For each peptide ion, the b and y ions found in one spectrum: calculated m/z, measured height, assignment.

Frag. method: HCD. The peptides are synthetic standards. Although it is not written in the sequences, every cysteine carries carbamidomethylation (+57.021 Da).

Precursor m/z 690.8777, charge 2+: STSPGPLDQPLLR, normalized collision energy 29
175.119 6 y1 | 189.087 2 b2 | 288.203 1 y2 | 373.172 1 b4
476.285 17 y8++ | 498.340 8 y4 | 504.795 7 y9++ | 553.322 100 y10++
596.838 30 y11++ | 626.398 9 y5 | 741.425 7 y6 | 951.562 11 y8
1008.584 8 y9 | 1105.636 9 y10 | 1192.668 1 y11

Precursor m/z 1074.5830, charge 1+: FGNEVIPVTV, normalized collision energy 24
205.097 1 b2 | 219.134 2 y2 | 318.202 1 y3 | 319.140 2 b3
415.255 70 y4 | 448.183 6 b4 | 528.339 19 y5 | 547.251 28 b5
627.408 1 y6 | 660.335 100 b6 | 756.450 1 y7 | 757.388 3 b7
856.456 20 b8 | 870.493 1 y8 | 957.504 11 b9

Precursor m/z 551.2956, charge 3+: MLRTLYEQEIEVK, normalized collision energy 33
147.113 34 y1 | 201.120 5 b3++ | 244.658 1 y4++ | 245.132 5 b2
246.181 61 y2 | 251.644 2 b4++ | 308.186 6 b5++ | 373.208 2 y6++
375.224 30 y3 | 389.718 5 b6++ | 401.233 12 b3 | 437.729 1 y7++
454.239 10 b7++ | 488.308 41 y4 | 502.281 18 b4 | 518.268 4 b8++
519.261 1 y8++ | 582.790 3 b9++ | 615.365 100 b5 | 617.350 49 y5
704.378 13 y11++ | 745.409 38 y6 | 760.920 20 y12++ | 778.428 64 b6
874.452 23 y7 | 907.471 34 b7 | 1035.529 6 b8 | 1037.515 6 y8
1164.572 5 b9 | 1406.698 1 b11

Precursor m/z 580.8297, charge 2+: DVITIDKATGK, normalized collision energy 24
147.113 3 y1 | 204.134 7 y2 | 215.103 47 b2 | 305.182 4 y3
328.187 23 b3 | 376.219 3 y4 | 417.240 21 y8++ | 429.234 16 b4
473.782 94 y9++ | 504.314 11 y5 | 523.316 12 y10++ | 542.318 1 b5
619.341 24 y6 | 657.345 5 b6 | 732.425 32 y7 | 833.473 100 y8
856.477 3 b8 | 946.557 47 y9 | 957.525 4 b9 | 1014.547 3 b10

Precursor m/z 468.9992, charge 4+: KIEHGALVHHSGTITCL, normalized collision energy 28
132.102 67 y1 | 242.186 2 b2 | 283.158 2 b5++ | 292.133 56 y2
318.677 3 b6++ | 371.229 3 b3 | 375.219 4 b7++ | 393.180 5 y3
403.888 4 b11+++ | 422.895 5 b12+++ | 424.753 3 b8++ | 456.577 50 b13+++
493.283 7 b9++ | 494.272 8 b14+++ | 508.288 3 b4 | 527.955 55 b15+++
561.812 6 b10++ | 581.298 10 b16+++ | 605.328 6 b11++ | 633.839 10 b12++
636.346 4 b6 | 684.363 100 b13++ | 740.905 65 b14++ | 791.428 29 b15++
848.499 4 b8 | 985.558 3 b9

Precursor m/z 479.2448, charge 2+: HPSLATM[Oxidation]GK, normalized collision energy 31
147.113 31 y1 | 204.134 32 y2 | 235.119 100 b2 | 304.164 3 b6++
351.170 5 y3 | 410.715 78 y8++ | 452.217 12 y4 | 523.254 15 y5
636.339 19 y6 | 723.371 48 y7 | 811.377 4 b8 | 820.423 65 y8

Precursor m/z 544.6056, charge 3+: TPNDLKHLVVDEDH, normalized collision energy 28
156.077 83 y1 | 199.108 32 b2 | 271.104 33 y2 | 307.624 3 y5++
313.151 2 b3 | 357.159 3 y6++ | 400.146 21 y3 | 403.711 21 b7++
413.701 6 y7++ | 428.178 14 b4 | 460.253 73 b8++ | 482.230 43 y8++
509.788 69 b9++ | 515.173 40 y4 | 541.262 10 b5 | 546.278 11 y9++
559.322 18 b10++ | 602.820 18 y10++ | 614.242 100 y5 | 616.835 11 b11++
660.333 23 y11++ | 669.357 8 b6 | 681.357 7 b12++ | 713.310 71 y6
717.355 71 y12++ | 738.870 21 b13++ | 765.881 27 y13++ | 806.416 4 b7
826.394 23 y7 | 919.500 3 b8 | 963.453 9 y8 | 1018.568 2 b9
1091.548 1 y9

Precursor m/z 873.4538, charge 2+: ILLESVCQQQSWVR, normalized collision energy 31
175.119 21 y1 | 227.175 90 b2 | 274.187 16 y2 | 340.259 19 b3
460.267 15 y3 | 469.302 8 b4 | 546.256 7 y8++ | 547.299 31 y4
556.334 3 b5 | 595.790 1 y9++ | 639.306 2 y10++ | 655.403 2 b6
675.357 24 y5 | 703.828 2 y11++ | 760.370 3 y12++ | 803.416 31 y6
815.433 1 b7 | 816.912 1 y13++ | 931.474 35 y7 | 943.492 1 b8
1071.550 2 b9 | 1091.505 100 y8 | 1190.573 30 y9 | 1277.606 62 y10
1406.648 33 y11 | 1519.732 16 y12 | 1632.816 1 y13

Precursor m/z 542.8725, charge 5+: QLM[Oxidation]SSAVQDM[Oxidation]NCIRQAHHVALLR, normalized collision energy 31
175.119 10 y1 | 242.150 6 b2 | 354.729 33 y6++ | 389.185 8 b3
423.259 8 y7++ | 472.324 24 y4 | 476.217 3 b4 | 491.945 5 y12+++
529.960 11 y13+++ | 563.249 9 b5 | 571.393 21 y5 | 578.972 26 y14+++
600.857 6 y10++ | 617.314 88 y15+++ | 634.286 38 b6 | 660.000 100 y16+++
693.023 19 y17+++ | 708.452 14 y6 | 733.355 7 b7 | 867.954 5 y14++
925.467 8 y15++

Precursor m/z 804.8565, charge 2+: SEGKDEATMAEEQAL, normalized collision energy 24
132.102 13 y1 | 203.139 28 y2 | 331.198 24 y3 | 460.240 17 y4
575.240 29 b11++ | 639.761 31 b12++ | 703.791 88 b13++ | 739.309 100 b14++
949.393 34 b9 | 1020.430 27 b10 | 1149.473 35 b11 | 1278.515 47 b12